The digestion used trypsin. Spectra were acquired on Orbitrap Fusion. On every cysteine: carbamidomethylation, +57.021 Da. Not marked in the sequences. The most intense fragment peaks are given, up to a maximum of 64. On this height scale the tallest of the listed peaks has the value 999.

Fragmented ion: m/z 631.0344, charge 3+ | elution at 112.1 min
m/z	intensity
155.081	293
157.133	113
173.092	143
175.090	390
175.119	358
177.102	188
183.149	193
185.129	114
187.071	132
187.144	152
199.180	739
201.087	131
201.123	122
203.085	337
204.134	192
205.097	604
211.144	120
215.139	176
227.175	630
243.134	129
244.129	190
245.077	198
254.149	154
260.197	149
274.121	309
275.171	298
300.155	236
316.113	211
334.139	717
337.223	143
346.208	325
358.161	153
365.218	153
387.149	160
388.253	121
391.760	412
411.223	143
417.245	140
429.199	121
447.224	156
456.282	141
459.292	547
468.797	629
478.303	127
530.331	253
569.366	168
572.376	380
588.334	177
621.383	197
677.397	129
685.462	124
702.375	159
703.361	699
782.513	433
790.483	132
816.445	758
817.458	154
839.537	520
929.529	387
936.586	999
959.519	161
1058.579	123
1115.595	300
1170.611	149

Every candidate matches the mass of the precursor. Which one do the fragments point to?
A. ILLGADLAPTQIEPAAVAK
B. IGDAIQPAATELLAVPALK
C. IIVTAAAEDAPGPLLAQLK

Answer: C

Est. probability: 99%
Assignments:
- a(2), 199.180
- b(2), 227.175
- internal TAA, 244.129
- y(2), 260.197
- internal AED, 316.113
- internal PGPL, 365.218
- internal AAED, 387.149
- y(3), 388.253
- y(7)++, 391.760
- y(4), 459.292
- y(9)++, 468.797
- internal PGPLL, 478.303
- b(6), 569.366
- y(5), 572.376
- y(6), 685.462
- y(7), 782.513
- y(8), 839.537
- y(9), 936.586
Another precursor seems to contribute: FGELLDELAAGK, charge 2, m/z 631.83; its peaks: y(2) 204.134, b(2) 205.097, y(3) 275.171, b(3) 334.139, y(4) 346.208, b(4) 447.224, y(6) 588.334, y(7) 703.361, y(8) 816.445, y(9) 929.529, y(10) 1058.579, y(11) 1115.595